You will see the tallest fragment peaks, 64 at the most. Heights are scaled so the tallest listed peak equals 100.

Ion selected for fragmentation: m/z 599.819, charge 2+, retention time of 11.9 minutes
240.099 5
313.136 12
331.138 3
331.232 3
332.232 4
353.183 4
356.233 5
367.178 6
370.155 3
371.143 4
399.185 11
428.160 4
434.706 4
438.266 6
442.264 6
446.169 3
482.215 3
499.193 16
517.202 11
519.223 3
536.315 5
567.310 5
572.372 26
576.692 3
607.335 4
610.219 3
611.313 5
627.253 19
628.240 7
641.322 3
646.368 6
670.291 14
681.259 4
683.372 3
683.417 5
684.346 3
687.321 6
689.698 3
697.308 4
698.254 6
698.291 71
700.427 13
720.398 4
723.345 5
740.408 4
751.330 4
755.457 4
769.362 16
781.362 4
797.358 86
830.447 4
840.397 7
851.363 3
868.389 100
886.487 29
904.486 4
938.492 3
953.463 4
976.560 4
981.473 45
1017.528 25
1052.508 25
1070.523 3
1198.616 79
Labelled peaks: no ion series assigned
Peptide: not identified
Neutral mass: 1197.623 Da

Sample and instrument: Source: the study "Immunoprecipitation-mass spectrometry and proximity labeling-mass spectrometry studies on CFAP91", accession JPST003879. This one is from Mus musculus. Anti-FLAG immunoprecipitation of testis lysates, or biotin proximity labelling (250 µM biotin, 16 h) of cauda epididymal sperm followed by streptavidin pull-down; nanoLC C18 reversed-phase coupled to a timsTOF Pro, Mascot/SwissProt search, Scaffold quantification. Sample details: method: nanoLC-MS/MS, timsTOF Pro. Digested with trypsin.